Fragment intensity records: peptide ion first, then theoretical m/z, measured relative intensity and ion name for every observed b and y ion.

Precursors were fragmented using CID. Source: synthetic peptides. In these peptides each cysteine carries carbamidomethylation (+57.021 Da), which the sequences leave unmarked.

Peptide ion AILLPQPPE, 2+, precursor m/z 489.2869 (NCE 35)
148.060 1 y1
185.128 4 b2
245.113 5 y2
298.213 18 b3
342.166 80 y3
411.297 95 b4
470.225 4 y4
508.349 4 b5
567.277 100 y5
636.408 84 b6
680.361 12 y6
733.461 2 b7
793.445 5 y7
830.513 1 b8

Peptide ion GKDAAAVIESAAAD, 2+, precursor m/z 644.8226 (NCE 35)
186.124 1 b2
205.082 6 y2
276.119 4 y3
301.151 5 b3
307.169 1 b7²⁺
347.156 2 y4
372.188 3 b4
428.232 4 b9²⁺
434.188 9 y5
443.225 9 b5
471.748 1 b10²⁺
507.267 4 b11²⁺
514.262 34 b6
542.785 37 b12²⁺
563.231 34 y6
578.304 24 b13²⁺
613.330 100 b7
616.312 6 y13²⁺
676.315 75 y7
726.414 47 b8
775.383 20 y8
846.420 8 y9
855.457 16 b9
917.457 3 y10
942.489 6 b10
988.495 1 y11
1013.526 14 b11
1084.563 26 b12
1103.521 1 y12
1155.600 1 b13

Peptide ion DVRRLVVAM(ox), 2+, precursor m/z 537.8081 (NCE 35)
166.053 1 y1
215.103 1 b2
237.090 2 y2
264.156 1 b4²⁺
320.698 1 b5²⁺
336.159 1 y3
370.232 2 b6²⁺
371.204 1 b3
419.767 4 b7²⁺
430.760 2 y7²⁺
435.227 1 y4
455.285 8 b8²⁺
480.295 100 y8²⁺
527.305 1 b4
548.311 1 y5
640.389 1 b5
704.412 1 y6
739.457 1 b6
838.526 1 b7
860.513 1 y7
909.563 1 b8

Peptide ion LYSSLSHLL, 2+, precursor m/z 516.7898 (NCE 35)
235.142 1 y4²⁺
245.186 6 y2
277.155 35 b2
335.200 1 y6²⁺
364.187 7 b3
378.716 2 y7²⁺
382.245 7 y3
394.701 6 b7²⁺
451.219 37 b4
451.243 37 b8²⁺
460.248 30 y8²⁺
469.277 22 y4
564.303 8 b5
582.361 5 y5
651.335 2 b6
669.393 16 y6
756.425 100 y7
788.394 8 b7
901.478 11 b8
919.488 5 y8

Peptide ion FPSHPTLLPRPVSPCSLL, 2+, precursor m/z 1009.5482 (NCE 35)
332.160 1 b3
332.218 1 y3
469.219 19 b4
492.249 1 y4
495.774 1 b9²⁺
563.308 1 y10²⁺
566.272 1 b5
589.301 7 y5
622.351 1 b11²⁺
667.320 1 b6
676.333 4 y6
676.392 4 y12²⁺
715.401 2 b13²⁺
775.402 9 y7
775.442 9 y14²⁺
780.404 11 b7
843.943 37 b15²⁺
843.972 37 y15²⁺
872.455 5 y8
887.459 25 b16²⁺
887.488 25 y16²⁺
893.488 34 b8
936.014 16 y17²⁺
944.001 40 b17²⁺
1028.556 3 y9
1125.609 82 y10
1146.642 7 b10
1238.693 30 y11
1243.695 2 b11
1342.763 10 b12
1351.777 8 y12
1429.795 4 b13
1452.824 10 y13
1526.848 1 b14
1549.877 100 y14
1686.878 2 b15
1686.936 2 y15
1773.911 3 b16
1773.968 3 y16
1871.021 1 y17

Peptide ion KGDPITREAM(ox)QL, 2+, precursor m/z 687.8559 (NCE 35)
260.160 3 y2
301.151 49 b3
382.192 1 y6²⁺
398.203 1 b4
407.196 3 y3
449.243 1 b8²⁺
478.233 2 y4
511.287 5 b5
537.784 6 y9²⁺
558.279 10 b10²⁺
595.298 1 y10²⁺
607.276 1 y5
612.335 4 b6
622.309 37 b11²⁺
623.808 9 y11²⁺
763.377 6 y6
768.436 4 b7
864.424 7 y7
897.479 8 b8
968.516 7 b9
977.508 3 y8
1074.561 100 y9
1115.551 7 b10
1189.588 4 y10
1243.610 1 b11
1246.610 13 y11

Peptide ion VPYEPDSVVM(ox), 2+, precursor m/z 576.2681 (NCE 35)
166.053 14 y1
197.128 1 b2
265.122 32 y2
360.192 1 b3
364.190 2 y3
451.222 2 y4
489.234 9 b4
586.287 1 b5
663.302 7 y6
701.314 2 b6
788.346 3 b7
792.344 1 y7
887.415 50 b8
955.408 1 y8
986.483 100 b9

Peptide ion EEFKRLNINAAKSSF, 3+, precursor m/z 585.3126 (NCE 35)
166.086 4 y1
253.118 15 y2
259.092 8 b2
270.145 1 y5²⁺
305.663 3 y6²⁺
340.150 6 y3
345.682 3 b5²⁺
362.685 2 y7²⁺
402.224 2 b6²⁺
406.161 2 b3
419.227 2 y8²⁺
459.246 4 b7²⁺
468.245 16 y4
476.248 4 y9²⁺
515.788 12 b8²⁺
532.790 3 y10²⁺
534.256 4 b4
539.282 33 y5
572.809 9 b9²⁺
608.328 6 b10²⁺
610.320 54 y6
610.841 54 y11²⁺
643.846 32 b11²⁺
674.888 29 y12²⁺
690.357 3 b5
707.894 55 b12²⁺
724.362 69 y7
748.423 100 y13²⁺
751.410 17 b13²⁺
794.926 20 b14²⁺
803.441 9 b6
812.944 4 y14²⁺
837.446 8 y8
917.484 1 b7
951.489 4 y9
1030.568 3 b8
1064.573 1 y10
1144.611 1 b9
1215.648 1 b10
1286.685 2 b11

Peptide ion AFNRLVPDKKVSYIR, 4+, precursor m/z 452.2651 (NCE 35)
175.119 2 y1
219.113 2 b2
226.137 1 y3²⁺
245.132 1 b4²⁺
255.825 1 y6³⁺
269.653 1 y4²⁺
288.203 3 y2
298.524 1 y7³⁺
301.674 5 b5²⁺
319.187 1 y5²⁺
333.156 1 b3
336.866 1 y8³⁺
347.866 1 b9³⁺
351.208 13 b6²⁺
369.217 52 y9³⁺
383.235 4 y6²⁺
402.240 3 y10³⁺
439.934 1 y11³⁺
447.282 1 y7²⁺
452.598 1 b12³⁺
457.248 1 b8²⁺
489.257 6 b4
504.795 4 y8²⁺
506.952 1 b13³⁺
521.296 1 b9²⁺
538.298 4 y4
544.647 17 b14³⁺
553.322 100 y9²⁺
579.005 10 y14³⁺
585.343 4 b10²⁺
602.341 11 b5
634.877 1 b11²⁺
637.367 5 y5
659.398 1 y11²⁺
678.393 1 b12²⁺
701.409 12 b6
737.449 1 y12²⁺
765.462 4 y6
798.462 1 b7
816.467 1 b14²⁺
893.557 1 y7
913.489 1 b8
1008.584 1 y8
1041.584 1 b9

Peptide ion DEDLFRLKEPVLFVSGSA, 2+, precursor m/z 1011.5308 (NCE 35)
321.140 2 y4
360.104 10 b3
420.209 6 y5
473.188 4 b4
567.277 14 y6
567.314 14 y11²⁺
573.793 3 b9²⁺
620.256 4 b5
622.320 3 b10²⁺
623.856 2 y12²⁺
680.361 11 y7
701.906 4 y13²⁺
775.440 3 y14²⁺
776.357 35 b6
779.430 6 y8
801.930 14 b13²⁺
831.983 25 y15²⁺
876.483 51 y9
889.441 58 b7
889.496 58 y16²⁺
894.980 12 b15²⁺
923.491 23 b16²⁺
954.017 73 y17²⁺
1005.525 1 y10
1017.536 75 b8
1133.620 8 y11
1146.579 100 b9
1243.632 5 b10
1246.704 14 y12
1342.700 37 b11
1402.805 6 y13
1455.784 44 b12
1549.874 2 y14
1602.853 16 b13
1662.958 1 y15
1701.921 3 b14
1777.985 1 y16
1788.953 1 b15
1845.974 1 b16

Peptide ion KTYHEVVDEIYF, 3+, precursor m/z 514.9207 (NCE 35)
166.086 10 y1
197.110 1 b3²⁺
230.150 1 b2
329.150 13 y2
330.161 2 b5²⁺
393.213 1 b3
442.234 1 y3
486.743 3 b8²⁺
530.272 1 b4
551.264 3 b9²⁺
571.276 1 y4
575.774 2 y9²⁺
607.806 47 b10²⁺
657.306 1 y10²⁺
659.315 1 b5
689.338 100 b11²⁺
758.383 1 b6
785.372 1 y6
857.452 1 b7
884.440 1 y7
972.479 1 b8
1101.521 1 b9
1214.605 1 b10

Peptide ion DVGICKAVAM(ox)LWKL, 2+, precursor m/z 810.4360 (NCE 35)
260.197 12 y2
272.124 8 b3
372.689 1 b7²⁺
385.208 6 b4
422.223 1 b8²⁺
446.276 11 y3
457.742 1 b9²⁺
474.273 2 y8²⁺
531.260 7 b10²⁺
538.320 2 y9²⁺
545.239 6 b5
559.360 9 y4
587.802 5 b11²⁺
618.336 14 y10²⁺
673.334 7 b6
674.878 9 y11²⁺
680.841 14 b12²⁺
703.388 24 y12²⁺
706.396 14 y5
744.371 49 b7
744.889 49 b13²⁺
752.923 100 y13²⁺
777.433 30 y6
843.439 28 b8
876.501 13 y7
914.476 16 b9
947.538 25 y8
1061.512 13 b10
1075.633 14 y9
1174.596 33 b11
1235.664 24 y10
1348.748 1 y11
1360.675 40 b12
1405.769 3 y12
1488.770 1 b13